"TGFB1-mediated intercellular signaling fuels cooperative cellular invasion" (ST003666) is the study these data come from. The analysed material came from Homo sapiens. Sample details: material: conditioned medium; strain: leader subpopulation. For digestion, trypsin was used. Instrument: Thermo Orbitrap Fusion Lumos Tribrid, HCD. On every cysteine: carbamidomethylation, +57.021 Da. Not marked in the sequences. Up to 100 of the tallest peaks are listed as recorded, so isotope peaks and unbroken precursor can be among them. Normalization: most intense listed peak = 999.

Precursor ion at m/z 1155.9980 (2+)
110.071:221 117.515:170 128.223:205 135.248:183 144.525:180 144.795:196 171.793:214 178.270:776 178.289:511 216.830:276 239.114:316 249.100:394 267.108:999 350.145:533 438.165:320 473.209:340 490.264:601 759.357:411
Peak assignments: y5 at 490.264, y8 +GPD at 759.357, y10++ +GE at 473.209, b2 +EH at 267.108, b2-H2O at 249.100, b3-H2O at 350.145, a2 at 239.114, imm H at 110.071
Hits: {"EHTFTIQAYDCGEGPDGANTK": 0.60, "none of these": 0.40}